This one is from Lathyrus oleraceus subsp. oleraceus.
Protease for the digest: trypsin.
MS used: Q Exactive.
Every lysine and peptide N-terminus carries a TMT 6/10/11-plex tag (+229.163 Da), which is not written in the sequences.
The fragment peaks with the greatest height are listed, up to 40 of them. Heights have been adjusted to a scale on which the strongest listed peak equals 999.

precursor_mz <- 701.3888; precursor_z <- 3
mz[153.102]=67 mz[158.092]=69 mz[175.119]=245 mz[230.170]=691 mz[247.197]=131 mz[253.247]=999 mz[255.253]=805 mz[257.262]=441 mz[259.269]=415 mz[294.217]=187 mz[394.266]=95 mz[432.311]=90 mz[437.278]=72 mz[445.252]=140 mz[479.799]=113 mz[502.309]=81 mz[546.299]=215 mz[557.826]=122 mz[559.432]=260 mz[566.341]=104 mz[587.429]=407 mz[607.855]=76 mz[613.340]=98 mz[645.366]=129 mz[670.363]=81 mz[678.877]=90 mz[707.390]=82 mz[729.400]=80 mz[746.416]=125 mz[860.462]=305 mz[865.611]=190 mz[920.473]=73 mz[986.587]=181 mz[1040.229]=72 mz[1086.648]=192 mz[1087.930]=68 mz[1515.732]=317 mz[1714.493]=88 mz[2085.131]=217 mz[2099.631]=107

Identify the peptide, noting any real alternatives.
#1 KPMGNQQNTVTAQAR | 0.99

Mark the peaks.
y1-NH3 (158.092), y1 (175.119), cleaved tag (230.170), b1(2+) (294.217), y4 (445.252), y5 (546.299), b6(2+) (557.826), a1 (559.432), b1 (587.429), b7-NH3(2+) (613.340), y6 (645.366), b8-NH3(2+) (670.363), b8(2+) (678.877), b9(2+) (729.400), y7 (746.416), y8 (860.462), b5 (986.587), y14 (1515.732)

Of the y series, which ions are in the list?
y1, y4, y5, y6, y7, y8 and y14.

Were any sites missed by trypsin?
No missed cleavages.